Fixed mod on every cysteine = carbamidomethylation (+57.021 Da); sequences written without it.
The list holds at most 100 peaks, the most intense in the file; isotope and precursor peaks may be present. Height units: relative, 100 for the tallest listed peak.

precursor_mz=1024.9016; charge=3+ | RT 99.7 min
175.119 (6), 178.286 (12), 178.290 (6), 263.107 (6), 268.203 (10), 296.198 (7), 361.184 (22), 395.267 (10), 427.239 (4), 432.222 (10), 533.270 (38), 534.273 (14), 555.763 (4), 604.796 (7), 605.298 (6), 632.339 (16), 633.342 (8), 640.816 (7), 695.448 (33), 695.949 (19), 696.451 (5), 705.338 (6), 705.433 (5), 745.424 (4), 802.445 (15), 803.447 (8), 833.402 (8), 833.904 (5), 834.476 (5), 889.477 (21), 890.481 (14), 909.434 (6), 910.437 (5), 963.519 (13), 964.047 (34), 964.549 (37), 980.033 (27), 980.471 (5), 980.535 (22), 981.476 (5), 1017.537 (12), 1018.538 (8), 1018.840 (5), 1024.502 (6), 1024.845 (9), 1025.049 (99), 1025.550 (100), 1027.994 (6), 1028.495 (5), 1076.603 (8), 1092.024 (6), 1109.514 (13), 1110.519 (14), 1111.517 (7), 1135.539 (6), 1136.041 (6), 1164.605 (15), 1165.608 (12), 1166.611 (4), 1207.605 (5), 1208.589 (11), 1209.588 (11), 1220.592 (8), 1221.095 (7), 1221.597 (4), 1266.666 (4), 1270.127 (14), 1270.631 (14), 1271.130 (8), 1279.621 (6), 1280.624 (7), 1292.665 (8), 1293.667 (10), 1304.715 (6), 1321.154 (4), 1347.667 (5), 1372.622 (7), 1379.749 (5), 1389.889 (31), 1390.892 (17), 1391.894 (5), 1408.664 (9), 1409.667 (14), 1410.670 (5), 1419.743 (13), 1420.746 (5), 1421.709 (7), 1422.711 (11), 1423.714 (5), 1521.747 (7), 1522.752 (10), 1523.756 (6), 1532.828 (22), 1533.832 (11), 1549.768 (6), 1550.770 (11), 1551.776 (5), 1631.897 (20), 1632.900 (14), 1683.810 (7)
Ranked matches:
1. IFSGSYAENAAFNPTLPPLQGALILLNLK (confidence 0.60)
2. another sequence or form (confidence 0.40)
Measured neutral mass: 3071.683 Da
Labelled peaks: 695.448: y13^2, 695.949: y13^2 iso1, 696.451: y13^2 iso2, 1372.622: b13, 1389.889: y13, 1390.892: y13 iso1, 1391.894: y13 iso2, 1683.810: b16
Probably co-isolated: HEIISEAEAEVAEIQEQFQSGLVTAGER, 3+, precursor 1024.17. Ions: 175.119: y1, 361.184: y3, 432.222: y4, 533.270: y5, 632.339: y6, 745.424: y7, 802.445: y8, 889.477: y9, 909.434: b8, 980.471: b9, 1017.537: y10, 1109.514: b10, 1164.605: y11, 1208.589: b11, 1279.621: b12, 1292.665: y12, 1408.664: b13, 1421.709: y13, 1521.747: b14, 1549.768: y14

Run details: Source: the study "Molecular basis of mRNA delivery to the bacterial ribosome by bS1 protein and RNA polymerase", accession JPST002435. Sample source (organism): Escherichia coli. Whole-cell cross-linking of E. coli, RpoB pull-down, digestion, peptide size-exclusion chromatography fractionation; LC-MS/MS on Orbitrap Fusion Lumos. The digest was prepared with trypsin. For these measurements the instrument was Orbitrap Fusion Lumos and fragmentation was done by HCD.